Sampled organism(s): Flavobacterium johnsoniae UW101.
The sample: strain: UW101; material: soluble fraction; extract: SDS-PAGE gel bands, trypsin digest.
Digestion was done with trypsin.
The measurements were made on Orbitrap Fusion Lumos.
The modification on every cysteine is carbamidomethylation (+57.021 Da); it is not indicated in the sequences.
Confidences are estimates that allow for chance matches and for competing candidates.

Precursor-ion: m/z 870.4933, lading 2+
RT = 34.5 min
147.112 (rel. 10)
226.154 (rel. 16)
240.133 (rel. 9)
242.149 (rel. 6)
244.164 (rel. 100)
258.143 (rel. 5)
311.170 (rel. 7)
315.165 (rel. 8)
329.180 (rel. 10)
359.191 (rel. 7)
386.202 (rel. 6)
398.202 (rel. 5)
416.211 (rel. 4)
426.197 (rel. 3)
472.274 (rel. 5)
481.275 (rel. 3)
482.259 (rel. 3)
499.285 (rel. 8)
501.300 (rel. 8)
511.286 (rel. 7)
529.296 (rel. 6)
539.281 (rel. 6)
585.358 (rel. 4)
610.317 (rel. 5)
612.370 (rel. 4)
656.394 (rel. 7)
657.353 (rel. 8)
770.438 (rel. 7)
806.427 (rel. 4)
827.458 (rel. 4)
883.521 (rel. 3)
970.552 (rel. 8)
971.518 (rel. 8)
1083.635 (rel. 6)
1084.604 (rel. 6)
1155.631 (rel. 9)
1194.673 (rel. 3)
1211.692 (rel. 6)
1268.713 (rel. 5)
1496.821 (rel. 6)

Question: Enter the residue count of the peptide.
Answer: A total of 16 residues.

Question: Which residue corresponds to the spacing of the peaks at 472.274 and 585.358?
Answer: The peaks are 113.084 apart, matching leucine or isoleucine (L/I) with residue mass 113.084.

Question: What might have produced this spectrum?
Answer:
- KEASIQISNIALIDPK: firm, 99%

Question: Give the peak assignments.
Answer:
147.112 y1
244.164 y2
359.191 y3
472.274 y4
585.358 y5
656.394 y6
883.521 y8
970.552 y9
1083.635 y10
1211.692 y11
258.143 b2
329.180 b3
416.211 b4
529.296 b5
657.353 b6
770.438 b7
971.518 b9
1084.604 b10
1155.631 b11
1268.713 b12
1496.821 b14
226.154 y2-H2O
1194.673 y11-NH3
240.133 b2-H2O
311.170 b3-H2O
398.202 b4-H2O
511.286 b5-H2O
501.300 a5
242.149 internal-IQ
315.165 internal-ISN
386.202 internal-SNIA

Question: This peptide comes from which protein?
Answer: Large ribosomal subunit protein uL24 (rplX, A5FMY9), residues 62 to 77.

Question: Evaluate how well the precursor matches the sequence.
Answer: Theoretical m/z 870.4987; mass error -6.2 ppm.

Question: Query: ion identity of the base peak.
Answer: The signal at m/z 244.164 corresponds to y2, namely the last 2 residues (PK), charge 1+.

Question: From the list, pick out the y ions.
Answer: y1, y2, y3, y4, y5, y6, y8, y9, y10 and y11.